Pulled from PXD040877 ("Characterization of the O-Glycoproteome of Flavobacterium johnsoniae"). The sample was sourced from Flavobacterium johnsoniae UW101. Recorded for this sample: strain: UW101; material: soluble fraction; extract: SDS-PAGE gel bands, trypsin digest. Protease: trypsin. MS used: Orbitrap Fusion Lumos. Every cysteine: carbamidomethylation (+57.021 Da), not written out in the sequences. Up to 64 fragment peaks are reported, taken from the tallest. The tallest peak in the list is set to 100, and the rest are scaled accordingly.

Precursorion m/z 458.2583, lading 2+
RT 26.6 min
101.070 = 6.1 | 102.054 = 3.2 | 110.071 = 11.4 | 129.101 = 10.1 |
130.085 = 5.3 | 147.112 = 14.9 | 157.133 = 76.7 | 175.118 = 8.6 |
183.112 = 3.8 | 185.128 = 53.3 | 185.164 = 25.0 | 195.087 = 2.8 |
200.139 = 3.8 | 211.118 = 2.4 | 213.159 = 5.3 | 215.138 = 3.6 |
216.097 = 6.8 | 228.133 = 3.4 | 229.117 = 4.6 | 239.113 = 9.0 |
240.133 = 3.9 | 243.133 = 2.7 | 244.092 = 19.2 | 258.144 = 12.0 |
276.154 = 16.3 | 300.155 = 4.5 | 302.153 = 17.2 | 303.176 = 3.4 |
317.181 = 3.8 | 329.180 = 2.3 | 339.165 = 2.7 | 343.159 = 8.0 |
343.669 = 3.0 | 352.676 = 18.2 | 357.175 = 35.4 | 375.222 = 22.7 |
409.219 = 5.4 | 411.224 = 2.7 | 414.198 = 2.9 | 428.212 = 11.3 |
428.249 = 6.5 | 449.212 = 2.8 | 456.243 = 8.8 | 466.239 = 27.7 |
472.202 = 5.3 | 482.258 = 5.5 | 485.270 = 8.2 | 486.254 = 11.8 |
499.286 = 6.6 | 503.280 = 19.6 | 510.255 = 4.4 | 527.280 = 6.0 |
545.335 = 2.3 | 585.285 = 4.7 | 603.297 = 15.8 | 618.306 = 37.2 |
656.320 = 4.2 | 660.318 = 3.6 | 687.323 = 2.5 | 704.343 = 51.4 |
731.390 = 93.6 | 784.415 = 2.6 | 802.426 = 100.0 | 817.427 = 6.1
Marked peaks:
101.070 immonium Q
102.054 immonium E
129.101 y1-H2O
130.085 y1-NH3
147.112 y1
157.133 a2
185.128 b2
200.139 QV-CO internal
216.097 DQ-CO internal
228.133 QV internal
229.117 LD internal
244.092 DQ internal
258.144 y2-H2O
276.154 y2
300.155 ALD internal
343.159 DQV internal
357.175 LDQ internal
375.222 y3
428.212 ALDQ internal
456.243 LDQV internal
472.202 DQVE internal
485.270 y4-H2O
486.254 y4-NH3
503.280 y4
618.306 y5
731.390 y6
784.415 y7-H2O
802.426 y7
Ranked matches: {"IALDQVEK": "very strong, 99%"}
Calculated monoisotopic mass: 914.5073 Da | Precursor error: -5.7 ppm | Backbone bonds with an ion: 7 of 7 | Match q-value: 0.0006 | Protein: Patatin (Fjoh_2927, A5FFS8) | Protein positions: 232-239 | Organism: Flavobacterium johnsoniae | Neutral mass: 914.502 Da | Order not fixed by the main ion series: none